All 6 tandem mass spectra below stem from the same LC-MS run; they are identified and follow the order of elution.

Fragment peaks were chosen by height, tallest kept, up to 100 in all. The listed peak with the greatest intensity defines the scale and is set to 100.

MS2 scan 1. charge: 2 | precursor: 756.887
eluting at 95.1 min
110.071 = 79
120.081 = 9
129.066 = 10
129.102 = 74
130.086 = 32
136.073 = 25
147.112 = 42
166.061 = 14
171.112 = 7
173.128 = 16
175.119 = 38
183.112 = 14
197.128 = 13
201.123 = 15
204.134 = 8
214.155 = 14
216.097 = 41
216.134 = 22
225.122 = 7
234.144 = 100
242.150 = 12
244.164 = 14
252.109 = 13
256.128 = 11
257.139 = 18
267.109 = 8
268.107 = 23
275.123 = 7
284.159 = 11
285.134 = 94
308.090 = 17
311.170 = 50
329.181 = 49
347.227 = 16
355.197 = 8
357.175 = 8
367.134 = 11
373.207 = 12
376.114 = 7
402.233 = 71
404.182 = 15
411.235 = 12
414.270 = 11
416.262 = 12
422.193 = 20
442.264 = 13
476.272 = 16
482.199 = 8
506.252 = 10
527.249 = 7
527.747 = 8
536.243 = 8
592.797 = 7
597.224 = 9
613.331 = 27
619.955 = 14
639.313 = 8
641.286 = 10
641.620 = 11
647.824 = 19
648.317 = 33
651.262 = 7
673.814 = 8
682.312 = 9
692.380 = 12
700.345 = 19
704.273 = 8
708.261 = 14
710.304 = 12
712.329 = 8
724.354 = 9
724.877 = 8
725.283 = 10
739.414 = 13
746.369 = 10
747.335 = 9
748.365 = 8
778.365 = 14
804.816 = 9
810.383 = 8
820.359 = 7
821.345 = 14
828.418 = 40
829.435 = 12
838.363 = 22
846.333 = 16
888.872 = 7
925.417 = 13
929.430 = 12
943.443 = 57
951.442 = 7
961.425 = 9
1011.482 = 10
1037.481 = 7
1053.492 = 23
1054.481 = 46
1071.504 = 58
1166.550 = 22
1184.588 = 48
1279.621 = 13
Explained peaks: y2+ (234.144), imm. H (110.071), y1-H2O+ (129.102), y9+ (1071.504), y8+ (943.443), b3-H2O+ (311.170), b3+ (329.181), y10+ (1184.588), y9-NH3+ (1054.481), y1+ (147.112), int SQ (216.097), y7+ (828.418), y11-NH3++ (648.317), y1-NH3+ (130.086), y5+ (613.331), y9-H2O+ (1053.492), b10+ (1166.550), y2-H2O+ (216.134), y12++ (700.345), y11-H2O++ (647.824), y3+ (347.227), y4+ (476.272), a2+ (173.128), b2+ (201.123), b2-H2O+ (183.112), int QI-CO (214.155), b11+ (1279.621), b4+ (442.264), int QI (242.150), a4+ (414.270), y6-NH3+ (724.354), int SQHE (482.199), y9-NH3++ (527.747), int HE (267.109), int IQD (357.175), parent-NH3++ (748.365), y10++ (592.797), y9-H2O++ (527.249)
What it could be:
- LSQIQDSQHEISK - 99%
Mods: none; Calculated mass: 1511.7580 Da; Measured neutral mass: 1511.759 Da

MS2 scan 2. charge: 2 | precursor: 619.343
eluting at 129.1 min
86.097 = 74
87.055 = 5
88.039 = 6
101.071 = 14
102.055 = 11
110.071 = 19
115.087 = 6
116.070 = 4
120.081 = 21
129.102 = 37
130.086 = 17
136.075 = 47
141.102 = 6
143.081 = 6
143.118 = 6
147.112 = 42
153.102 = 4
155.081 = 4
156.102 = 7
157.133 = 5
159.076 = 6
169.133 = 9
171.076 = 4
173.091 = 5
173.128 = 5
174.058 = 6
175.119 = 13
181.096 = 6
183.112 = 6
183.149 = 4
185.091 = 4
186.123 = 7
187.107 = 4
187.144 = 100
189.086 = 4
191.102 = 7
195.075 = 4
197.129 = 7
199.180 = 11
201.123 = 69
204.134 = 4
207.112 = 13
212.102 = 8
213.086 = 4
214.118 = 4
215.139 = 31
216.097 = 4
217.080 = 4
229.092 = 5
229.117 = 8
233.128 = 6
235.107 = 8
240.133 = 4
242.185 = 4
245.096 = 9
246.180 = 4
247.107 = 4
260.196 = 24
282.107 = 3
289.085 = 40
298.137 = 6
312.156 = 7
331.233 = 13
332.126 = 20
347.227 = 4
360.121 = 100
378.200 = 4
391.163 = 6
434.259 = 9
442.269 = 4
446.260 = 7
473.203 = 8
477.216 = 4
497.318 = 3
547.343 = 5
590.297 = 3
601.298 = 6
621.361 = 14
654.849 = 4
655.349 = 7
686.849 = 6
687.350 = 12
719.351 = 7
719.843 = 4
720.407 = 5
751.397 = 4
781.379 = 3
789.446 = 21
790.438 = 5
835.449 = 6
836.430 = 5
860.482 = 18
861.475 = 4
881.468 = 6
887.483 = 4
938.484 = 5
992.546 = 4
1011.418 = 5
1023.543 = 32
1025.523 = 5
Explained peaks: a2+ (187.144), imm. L/I (86.097), imm. Y (136.075), y1+ (147.112), y1-H2O+ (129.102), y10+ (1023.543), b2+ (215.139), y8+ (789.446), y9+ (860.482), y1-NH3+ (130.086), y4+ (434.259), b2-H2O+ (197.129), imm. N (87.055), y5+ (547.343), y3+ (347.227), y2+ (246.180), b3+ (378.200)
What it could be:
- TIYAGNALSTVK - 99%
Mods: none; Calculated mass: 1236.6714 Da; Measured neutral mass: 1236.671 Da

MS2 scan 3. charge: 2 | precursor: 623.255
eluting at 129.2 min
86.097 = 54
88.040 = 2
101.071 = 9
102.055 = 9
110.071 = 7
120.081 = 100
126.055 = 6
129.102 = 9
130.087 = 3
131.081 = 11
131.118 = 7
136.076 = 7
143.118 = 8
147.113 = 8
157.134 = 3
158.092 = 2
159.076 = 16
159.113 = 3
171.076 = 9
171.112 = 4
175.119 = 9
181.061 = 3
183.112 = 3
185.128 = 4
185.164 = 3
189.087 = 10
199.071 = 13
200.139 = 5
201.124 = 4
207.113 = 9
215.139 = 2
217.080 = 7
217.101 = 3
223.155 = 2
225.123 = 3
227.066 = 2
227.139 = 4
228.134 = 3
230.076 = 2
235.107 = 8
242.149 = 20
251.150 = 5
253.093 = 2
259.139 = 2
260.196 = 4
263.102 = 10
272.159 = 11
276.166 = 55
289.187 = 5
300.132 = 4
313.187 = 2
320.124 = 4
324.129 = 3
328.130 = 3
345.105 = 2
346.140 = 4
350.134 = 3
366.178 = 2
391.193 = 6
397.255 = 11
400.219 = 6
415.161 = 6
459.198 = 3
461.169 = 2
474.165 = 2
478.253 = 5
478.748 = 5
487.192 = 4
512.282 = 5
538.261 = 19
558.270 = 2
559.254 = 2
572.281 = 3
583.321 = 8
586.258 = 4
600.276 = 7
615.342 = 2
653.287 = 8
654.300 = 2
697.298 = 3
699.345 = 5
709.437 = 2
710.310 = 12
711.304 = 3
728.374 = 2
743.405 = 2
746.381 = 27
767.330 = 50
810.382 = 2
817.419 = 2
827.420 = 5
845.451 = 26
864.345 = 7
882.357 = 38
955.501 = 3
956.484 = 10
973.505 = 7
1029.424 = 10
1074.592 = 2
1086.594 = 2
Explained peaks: imm. F (120.081), y2+ (276.166), y7+ (767.330), y8+ (882.357), y4+ (538.261), b2-H2O+ (199.071), y6+ (710.310), int FD (263.102), y9+ (1029.424), a2+ (189.087), int SF-CO (207.113), y1+ (175.119), a1+ (102.055), y5+ (653.287), int SF (235.107), y8-H2O+ (864.345), b2+ (217.080), y3+ (391.193), b3-H2O+ (346.140), int FDG (320.124), int SFD (350.134), y2-NH3+ (259.139), int DGGD (345.105), imm. D (88.040), int DGG (230.076), b4-H2O+ (461.169), y1-NH3+ (158.092)
What it could be:
- ESFDGGDFDTR - 99%
Mods: none; Calculated mass: 1244.4946 Da; Measured neutral mass: 1244.495 Da
Another precursor seems to contribute: SALQVYADHLK (2+, m/z 622.83): y1+ (147.113), b2+ (159.076), y2+ (260.196), b3+ (272.159), y3+ (397.255), b4+ (400.219), y4+ (512.282), y5+ (583.321), y6+ (746.381), y7+ (845.451), y8+ (973.505), y9+ (1086.594)

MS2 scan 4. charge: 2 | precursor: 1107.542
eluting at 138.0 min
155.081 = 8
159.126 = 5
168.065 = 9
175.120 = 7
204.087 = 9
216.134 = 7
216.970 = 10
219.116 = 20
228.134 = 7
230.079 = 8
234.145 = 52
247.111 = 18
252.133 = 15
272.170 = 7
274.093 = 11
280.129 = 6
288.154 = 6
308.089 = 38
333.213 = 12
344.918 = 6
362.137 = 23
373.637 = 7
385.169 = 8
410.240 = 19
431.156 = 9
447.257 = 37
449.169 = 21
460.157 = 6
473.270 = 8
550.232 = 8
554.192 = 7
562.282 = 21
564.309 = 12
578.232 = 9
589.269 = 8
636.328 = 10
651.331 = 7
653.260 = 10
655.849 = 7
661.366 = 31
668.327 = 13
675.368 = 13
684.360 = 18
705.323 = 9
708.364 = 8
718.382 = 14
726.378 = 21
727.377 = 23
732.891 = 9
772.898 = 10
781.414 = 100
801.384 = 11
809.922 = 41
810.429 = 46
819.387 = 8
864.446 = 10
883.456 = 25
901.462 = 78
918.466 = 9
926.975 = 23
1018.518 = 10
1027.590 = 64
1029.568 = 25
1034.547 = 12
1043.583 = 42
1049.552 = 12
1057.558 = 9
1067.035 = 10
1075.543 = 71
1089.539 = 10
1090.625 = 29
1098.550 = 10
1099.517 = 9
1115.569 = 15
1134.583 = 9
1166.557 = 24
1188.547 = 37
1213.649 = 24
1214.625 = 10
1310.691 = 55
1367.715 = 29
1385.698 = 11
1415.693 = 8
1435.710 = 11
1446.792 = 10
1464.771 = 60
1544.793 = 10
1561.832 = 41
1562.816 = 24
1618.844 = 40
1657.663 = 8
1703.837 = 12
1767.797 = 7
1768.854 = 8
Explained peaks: y15++ (781.414), y8+ (901.462), parent-CH4SO++ (1075.543), y14+ (1464.771), y12+ (1310.691), y2+ (234.145), y16++ iso1 (810.429), y15+ (1561.832), y16++ (809.922), y16+ (1618.844), y4+ (447.257), y13+ (1367.715), y9+ (1029.568), y17++ (883.456), y11+ (1213.649), b3+ (362.137), y18++ (926.975), y5+ (562.282), b4+ (449.169), a2+ (219.116), int PPSK (410.240), b2+ (247.111), y13++ (684.360), int GPP (252.133), int PEIDNV (668.327), y6+ (675.368), b17-CH4SO+ (1703.837), int PGPPSK (564.309), y3+ (333.213), y15-NH3+ (1544.793), y15-NH3++ (772.898), b6+ (653.260), y14++ (732.891), b4-H2O+ (431.156), y18-NH3++ (918.466), b5-H2O+ (578.232), int GP (155.081), b4-CH4SO+ (385.169), y2-H2O+ (216.134), y12++ (655.849)
What it could be:
- M[+15.9949]VDSFGPPGPPSKPEIDNVSK - 99%
Mods: oxidation on M1; Calculated mass: 2213.0674 Da; Measured neutral mass: 2213.069 Da

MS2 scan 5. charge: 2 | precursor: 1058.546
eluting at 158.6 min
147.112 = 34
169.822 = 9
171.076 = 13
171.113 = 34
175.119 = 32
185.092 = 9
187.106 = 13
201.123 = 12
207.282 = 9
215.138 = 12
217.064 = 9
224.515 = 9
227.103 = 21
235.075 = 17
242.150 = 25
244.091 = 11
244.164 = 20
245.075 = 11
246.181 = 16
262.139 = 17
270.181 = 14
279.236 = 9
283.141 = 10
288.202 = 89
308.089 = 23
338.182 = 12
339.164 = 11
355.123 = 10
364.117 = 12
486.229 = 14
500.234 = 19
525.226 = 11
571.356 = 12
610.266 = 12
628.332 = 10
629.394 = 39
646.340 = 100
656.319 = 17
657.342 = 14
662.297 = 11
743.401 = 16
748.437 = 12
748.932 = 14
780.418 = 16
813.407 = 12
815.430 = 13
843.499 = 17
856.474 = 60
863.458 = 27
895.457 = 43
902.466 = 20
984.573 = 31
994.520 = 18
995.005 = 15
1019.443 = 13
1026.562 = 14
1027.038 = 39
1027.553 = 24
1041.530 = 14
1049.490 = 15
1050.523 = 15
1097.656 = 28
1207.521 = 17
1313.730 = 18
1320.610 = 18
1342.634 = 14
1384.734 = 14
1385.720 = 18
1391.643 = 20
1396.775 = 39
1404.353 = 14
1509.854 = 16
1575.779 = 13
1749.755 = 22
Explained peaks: y6+ (646.340), y8+ (856.474), y13-CH4SO+ (1396.775), y1+ (147.112), b2+ (171.113), y9+ (984.573), y10+ (1097.656), int PSSID (500.234), y12+ (1313.730), b6+ (656.319), y2+ (262.139), y14-CH4SO+ (1509.854), b9+ (1019.443), int M[+15.9949]TD (364.117), b5-H2O+ (525.226), y6-H2O+ (628.332)
What it could be:
- GIEDQLM[+15.9949]TDIKPIPSSIDK - 99%
Mods: oxidation on M7; Calculated mass: 2115.0769 Da; Measured neutral mass: 2115.077 Da

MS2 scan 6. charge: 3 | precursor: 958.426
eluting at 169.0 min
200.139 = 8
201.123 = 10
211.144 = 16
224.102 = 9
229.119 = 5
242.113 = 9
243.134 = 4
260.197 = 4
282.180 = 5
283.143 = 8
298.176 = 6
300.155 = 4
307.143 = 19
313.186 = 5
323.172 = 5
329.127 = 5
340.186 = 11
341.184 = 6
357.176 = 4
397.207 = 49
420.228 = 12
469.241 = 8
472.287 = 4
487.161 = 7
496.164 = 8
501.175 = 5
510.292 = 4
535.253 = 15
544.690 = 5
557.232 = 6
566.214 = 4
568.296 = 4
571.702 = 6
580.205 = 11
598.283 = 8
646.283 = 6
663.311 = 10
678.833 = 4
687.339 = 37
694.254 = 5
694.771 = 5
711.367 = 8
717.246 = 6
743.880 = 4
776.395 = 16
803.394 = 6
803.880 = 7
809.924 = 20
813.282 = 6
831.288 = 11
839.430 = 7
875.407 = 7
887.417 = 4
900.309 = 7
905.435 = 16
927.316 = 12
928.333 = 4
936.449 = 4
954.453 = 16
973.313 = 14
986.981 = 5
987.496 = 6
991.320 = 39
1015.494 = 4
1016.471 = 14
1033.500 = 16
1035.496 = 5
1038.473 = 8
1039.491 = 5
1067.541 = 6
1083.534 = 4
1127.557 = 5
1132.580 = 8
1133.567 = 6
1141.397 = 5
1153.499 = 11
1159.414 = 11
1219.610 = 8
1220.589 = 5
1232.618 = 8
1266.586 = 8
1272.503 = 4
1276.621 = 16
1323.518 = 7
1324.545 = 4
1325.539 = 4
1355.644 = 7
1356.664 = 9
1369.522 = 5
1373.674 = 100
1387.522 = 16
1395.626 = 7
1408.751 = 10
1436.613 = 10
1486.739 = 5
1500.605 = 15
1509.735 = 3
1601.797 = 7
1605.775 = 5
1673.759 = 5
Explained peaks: y12+ (1373.674), int PALD (397.207), b8+ (991.320), y12++ (687.339), y2+ (307.143), y8+ (1033.500), y7+ (905.435), y11+ (1276.621), y6+ (776.395), b12+ (1387.522), int LP (211.144), b13+ (1500.605), y4+ (535.253), b8-H2O+ (973.313), y8-NH3+ (1016.471), y3+ (420.228), b7+ (831.288), b10++ (580.205), b10+ (1159.414), y5+ (663.311), int LD-CO (201.123), b13-CH4SO+ (1436.613), int PGS-H2O (224.102), y12-NH3+ (1356.664), int PGS (242.113), y9+ (1132.580), y10+ (1219.610), int PGSVQ (469.241), int PGSVQE (598.283), b8++ (496.164), y12-H2O+ (1355.644), b8-H2O++ (487.161), y14+ (1601.797), b12-CH4SO+ (1323.518), b6+ (717.246), y5-NH3+ (646.283), int PGSV (341.184), b10-NH3++ (571.702), b7-H2O+ (813.282), int LD (229.119), b10-H2O+ (1141.397), b12++ (694.254), y13+ (1486.739), int C[+57.0215]PA (329.127), int PAL (282.180), b12-H2O+ (1369.522), b4+ (501.175), b9++ (544.690), y13++ (743.880), int VQE (357.176), y8-H2O+ (1015.494), y12-NH3++ (678.833), int PALDL (510.292), b11+ (1272.503), int ALD (300.155), y7-H2O+ (887.417), int EL (243.134)
What it could be:
- ESHM[+15.9949]SENC[+57.0215]PALDLPGSVQELQDLC[+57.0215]K - 99%
Mods: oxidation on M4, carbamidomethylation on C8 and carbamidomethylation on C24; Calculated mass: 2872.2677 Da; Measured neutral mass: 2872.256 Da

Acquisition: The origin of the sample is Danio rerio. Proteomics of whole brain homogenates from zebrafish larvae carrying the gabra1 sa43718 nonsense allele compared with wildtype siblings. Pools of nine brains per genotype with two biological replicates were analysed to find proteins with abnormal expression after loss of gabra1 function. Conditions of this sample: material: whole brain homogenate. Enzymatic digestion was performed using trypsin. Spectrometer: Q Exactive.